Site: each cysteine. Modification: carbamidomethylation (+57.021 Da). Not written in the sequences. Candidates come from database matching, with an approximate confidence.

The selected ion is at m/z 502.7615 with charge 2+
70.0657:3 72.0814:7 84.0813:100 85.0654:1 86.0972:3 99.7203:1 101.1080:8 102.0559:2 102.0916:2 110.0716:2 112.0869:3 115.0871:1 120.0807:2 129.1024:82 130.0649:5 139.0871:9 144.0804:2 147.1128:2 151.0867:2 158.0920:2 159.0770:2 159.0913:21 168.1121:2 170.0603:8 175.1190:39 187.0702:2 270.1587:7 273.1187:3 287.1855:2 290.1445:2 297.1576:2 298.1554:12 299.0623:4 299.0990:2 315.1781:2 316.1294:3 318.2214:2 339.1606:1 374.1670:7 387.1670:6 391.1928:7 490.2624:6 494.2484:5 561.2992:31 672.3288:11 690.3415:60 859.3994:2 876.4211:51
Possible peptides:
1. KWEAVTDR (prob. 99%)
Elemental formula: C44H69N13O14
Theoretical neutral mass: 1003.5087 Da
Error: -0.2 ppm
Bonds covered: 7 of 7
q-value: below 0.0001
Source protein: HMG box domain-containing protein (DPMN_112028, A0A9D4QPJ6)
Position in protein: 134-141
Species: Dreissena polymorpha
Residues whose order the peaks leave open: none
Fragment matches:
72.0814,V immonium
84.0813,K-17 immonium
101.1080,a1
102.0559,E immonium
112.0869,R-17 immonium
158.0920,y1-17
159.0913,W immonium
175.1190,y1
273.1187,y2-17
287.1855,a2
290.1445,y2
298.1554,b2-17
315.1781,b2
316.1294,internal WE
374.1670,y3-17
387.1670,internal WEA
391.1928,y3
490.2624,y4
494.2484,precursor-17^2+
561.2992,y5
672.3288,y6-18
690.3415,y6
859.3994,y7-17
876.4211,y7

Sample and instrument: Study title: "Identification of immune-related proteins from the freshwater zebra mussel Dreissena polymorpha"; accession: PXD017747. This sample is of Dreissena polymorpha origin. The peptides come from proteins digested with trypsin. What were the spectra measured on? Q Exactive HF.